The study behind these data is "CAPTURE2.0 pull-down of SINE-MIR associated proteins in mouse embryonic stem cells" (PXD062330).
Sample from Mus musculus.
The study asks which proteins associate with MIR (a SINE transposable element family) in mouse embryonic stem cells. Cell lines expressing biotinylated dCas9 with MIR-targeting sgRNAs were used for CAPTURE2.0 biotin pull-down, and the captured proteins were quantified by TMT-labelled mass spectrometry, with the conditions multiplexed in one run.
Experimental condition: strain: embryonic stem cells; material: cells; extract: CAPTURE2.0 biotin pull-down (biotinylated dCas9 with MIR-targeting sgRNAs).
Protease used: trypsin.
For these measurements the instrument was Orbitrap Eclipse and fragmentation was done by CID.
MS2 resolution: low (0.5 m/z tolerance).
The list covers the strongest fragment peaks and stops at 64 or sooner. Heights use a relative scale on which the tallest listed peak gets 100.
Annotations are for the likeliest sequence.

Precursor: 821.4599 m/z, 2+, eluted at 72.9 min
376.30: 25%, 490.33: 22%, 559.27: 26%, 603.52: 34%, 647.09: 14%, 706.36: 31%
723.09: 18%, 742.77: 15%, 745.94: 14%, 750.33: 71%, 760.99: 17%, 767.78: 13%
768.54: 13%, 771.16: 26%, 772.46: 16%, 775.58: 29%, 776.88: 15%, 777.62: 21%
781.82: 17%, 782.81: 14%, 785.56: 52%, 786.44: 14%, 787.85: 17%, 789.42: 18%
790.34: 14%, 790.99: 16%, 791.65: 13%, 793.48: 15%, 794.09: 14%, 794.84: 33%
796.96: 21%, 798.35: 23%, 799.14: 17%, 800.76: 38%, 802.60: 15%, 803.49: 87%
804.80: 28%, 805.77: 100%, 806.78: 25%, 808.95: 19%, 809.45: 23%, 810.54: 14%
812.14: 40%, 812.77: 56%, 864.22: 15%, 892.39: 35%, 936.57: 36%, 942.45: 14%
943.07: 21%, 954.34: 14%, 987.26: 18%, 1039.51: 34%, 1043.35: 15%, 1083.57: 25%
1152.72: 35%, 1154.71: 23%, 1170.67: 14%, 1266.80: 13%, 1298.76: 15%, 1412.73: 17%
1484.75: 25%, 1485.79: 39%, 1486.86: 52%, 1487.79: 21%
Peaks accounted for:
376.30  y1+
490.33  y2+
559.27  b3+
603.52  y3+
706.36  b4+
750.33  y4+
812.77  prec-H2O++
892.39  b5+
936.57  y5+
1039.51  b6+
1083.57  y6+
1152.72  b7+
1170.67  y7+
1298.76  y8+
Sequence: [+229.1629]-NQSFWFINK[+229.1629]
P(correct): 0.99
Mods: a TMT 6/10/11-plex tag on the N-terminus and a TMT 6/10/11-plex tag on K9 | Precursor error: -1.7 ppm | Backbone bonds with an ion: 8 of 8 | From protein: Structural maintenance of chromosomes protein 5 (Smc5, Q8CG46) | Precursor neutral mass: 1640.905 Da